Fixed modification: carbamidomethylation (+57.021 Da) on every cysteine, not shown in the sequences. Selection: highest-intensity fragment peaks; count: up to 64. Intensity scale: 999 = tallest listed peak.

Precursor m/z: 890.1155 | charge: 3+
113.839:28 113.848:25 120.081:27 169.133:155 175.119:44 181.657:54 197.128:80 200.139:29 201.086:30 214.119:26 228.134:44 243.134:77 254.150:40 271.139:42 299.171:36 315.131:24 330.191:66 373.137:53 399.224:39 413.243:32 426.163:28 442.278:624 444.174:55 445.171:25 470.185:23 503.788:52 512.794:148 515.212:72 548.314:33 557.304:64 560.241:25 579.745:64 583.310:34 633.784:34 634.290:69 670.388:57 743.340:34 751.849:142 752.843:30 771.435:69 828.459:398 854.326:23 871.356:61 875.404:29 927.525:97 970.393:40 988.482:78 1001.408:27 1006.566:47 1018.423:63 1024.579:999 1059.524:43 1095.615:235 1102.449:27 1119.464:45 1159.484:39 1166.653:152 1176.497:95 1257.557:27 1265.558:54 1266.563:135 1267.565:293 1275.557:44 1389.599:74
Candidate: AEGDAAGGNQFTGVNLAAPVGTIDPVAR
Certainty: firm
Elemental formula: C114H182N34O40 | Precursor error: -0.2 ppm | Protein match: Putative diacyglycerol O-acyltransferase Rv2484c (Rv2484c, P9WKB3) | Residues: 314-341 | Order not shown by the fragments: A1-E2, G3-D4, G7-Q10, P25-A27
Matched peaks: 175.119 = y_1, 442.278 = y_4, 557.304 = y_5, 670.388 = y_6, 771.435 = y_7, 828.459 = y_8, 927.525 = y_9, 1024.579 = y_10, 512.794 = y_10²⁺, 1095.615 = y_11, 548.314 = y_11²⁺, 1166.653 = y_12, 201.086 = b_2, 373.137 = b_4, 444.174 = b_5, 515.212 = b_6, 871.356 = b_10, 1018.423 = b_11, 1119.464 = b_12, 1176.497 = b_13, 1275.557 = b_14, 1389.599 = b_15, 1006.566 = y_10-H2O, 503.788 = y_10-H2O²⁺, 426.163 = b_5-H2O, 854.326 = b_10-NH3, 1102.449 = b_12-NH3, 1257.557 = b_14-H2O, 169.133 = internal PV-CO, 197.128 = internal PV, 200.139 = internal NL-CO, 214.119 = internal VN, 228.134 = internal NL, 254.150 = internal PVG, 271.139 = internal GVN, 299.171 = internal NLA, 315.131 = internal GDAA, 583.310 = internal PVGTID, 120.081 = imm(F)

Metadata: Taxon: Mycobacterium tuberculosis H37Rv. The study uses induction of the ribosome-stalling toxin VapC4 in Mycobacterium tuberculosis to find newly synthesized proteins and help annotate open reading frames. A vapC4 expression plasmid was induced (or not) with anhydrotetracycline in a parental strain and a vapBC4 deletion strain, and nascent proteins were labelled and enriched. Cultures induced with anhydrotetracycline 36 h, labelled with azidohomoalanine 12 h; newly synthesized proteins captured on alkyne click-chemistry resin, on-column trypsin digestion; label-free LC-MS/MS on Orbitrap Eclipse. For digestion, trypsin was used. Mass spectrometer used: Orbitrap Eclipse.